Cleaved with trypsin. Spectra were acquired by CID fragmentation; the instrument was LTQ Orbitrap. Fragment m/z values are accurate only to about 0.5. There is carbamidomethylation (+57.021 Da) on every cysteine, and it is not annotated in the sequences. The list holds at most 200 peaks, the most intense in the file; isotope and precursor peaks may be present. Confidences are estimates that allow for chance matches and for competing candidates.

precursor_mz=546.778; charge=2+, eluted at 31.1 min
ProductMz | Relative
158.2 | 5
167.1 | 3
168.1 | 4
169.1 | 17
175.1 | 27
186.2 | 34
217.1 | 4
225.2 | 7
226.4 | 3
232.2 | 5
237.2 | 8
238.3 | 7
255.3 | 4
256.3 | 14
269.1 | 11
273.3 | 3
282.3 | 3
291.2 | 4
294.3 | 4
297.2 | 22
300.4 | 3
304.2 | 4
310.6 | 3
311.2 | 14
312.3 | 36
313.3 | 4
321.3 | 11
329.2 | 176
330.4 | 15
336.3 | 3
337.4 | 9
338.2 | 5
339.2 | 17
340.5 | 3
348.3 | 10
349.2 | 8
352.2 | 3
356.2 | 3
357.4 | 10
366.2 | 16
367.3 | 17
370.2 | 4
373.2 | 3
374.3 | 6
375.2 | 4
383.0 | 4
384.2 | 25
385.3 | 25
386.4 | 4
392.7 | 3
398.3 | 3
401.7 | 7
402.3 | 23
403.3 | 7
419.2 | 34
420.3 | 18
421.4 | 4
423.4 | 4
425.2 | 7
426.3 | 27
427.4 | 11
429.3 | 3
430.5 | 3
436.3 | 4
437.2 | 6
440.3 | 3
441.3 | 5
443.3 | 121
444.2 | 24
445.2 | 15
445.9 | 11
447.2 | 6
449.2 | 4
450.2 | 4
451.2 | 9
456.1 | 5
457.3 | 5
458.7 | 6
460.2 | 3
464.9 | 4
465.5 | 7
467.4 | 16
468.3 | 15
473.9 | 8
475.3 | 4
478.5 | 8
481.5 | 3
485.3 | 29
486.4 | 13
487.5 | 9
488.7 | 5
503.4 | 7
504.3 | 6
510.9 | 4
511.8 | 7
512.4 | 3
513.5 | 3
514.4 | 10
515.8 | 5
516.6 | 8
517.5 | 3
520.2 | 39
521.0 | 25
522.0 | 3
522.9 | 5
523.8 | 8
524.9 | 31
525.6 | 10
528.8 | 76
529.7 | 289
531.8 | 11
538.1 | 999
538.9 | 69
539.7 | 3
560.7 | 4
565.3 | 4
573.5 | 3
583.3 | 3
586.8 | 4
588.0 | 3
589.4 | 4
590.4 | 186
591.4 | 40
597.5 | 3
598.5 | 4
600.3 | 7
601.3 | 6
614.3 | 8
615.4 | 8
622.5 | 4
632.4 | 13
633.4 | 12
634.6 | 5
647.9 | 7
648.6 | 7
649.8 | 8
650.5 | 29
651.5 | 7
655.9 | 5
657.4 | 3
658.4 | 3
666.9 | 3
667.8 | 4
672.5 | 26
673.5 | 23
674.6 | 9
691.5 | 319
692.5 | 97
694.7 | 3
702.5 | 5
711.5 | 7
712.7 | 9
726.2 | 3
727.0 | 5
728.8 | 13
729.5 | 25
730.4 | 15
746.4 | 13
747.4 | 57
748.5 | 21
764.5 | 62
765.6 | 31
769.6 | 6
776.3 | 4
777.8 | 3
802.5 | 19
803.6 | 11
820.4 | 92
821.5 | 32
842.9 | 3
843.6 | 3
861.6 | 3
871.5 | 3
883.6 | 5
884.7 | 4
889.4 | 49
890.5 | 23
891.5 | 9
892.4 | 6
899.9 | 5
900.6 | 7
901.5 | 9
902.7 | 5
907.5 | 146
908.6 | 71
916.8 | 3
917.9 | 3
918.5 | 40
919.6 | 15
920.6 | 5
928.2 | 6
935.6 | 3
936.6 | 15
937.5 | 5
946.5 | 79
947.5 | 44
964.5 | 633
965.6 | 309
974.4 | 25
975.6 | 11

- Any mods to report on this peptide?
  None to report.

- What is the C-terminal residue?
  Residue: arginine (R).

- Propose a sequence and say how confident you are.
  1. KGSETFNPGR	99%

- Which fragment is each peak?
  175.1 y1, 186.2 b2, 312.3 y3-NH3, 329.2 y3, 384.2 b4-H2O, 385.3 b4-NH3, 386.4 b4-NH3+i, 402.3 b4, 403.3 b4+i, 426.3 y4-NH3, 443.3 y4, 444.2 y4+i, 485.3 b5-H2O, 538.1 p-H2O(2+), 590.4 y5, 591.4 y5+i, 650.5 b6, 651.5 b6+i, 691.5 y6, 692.5 y6+i, 747.4 b7-NH3, 748.5 b7-NH3+i, 764.5 b7, 765.6 b7+i, 820.4 y7, 821.5 y7+i, 889.4 y8-H2O, 907.5 y8, 908.6 y8+i, 918.5 b9, 919.6 b9+i, 946.5 y9-H2O, 964.5 y9, 965.6 y9+i

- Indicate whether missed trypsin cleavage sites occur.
  Yes: after K1 (1 in all).

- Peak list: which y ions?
  y1, y3, y4, y5, y6, y7, y8 and y9.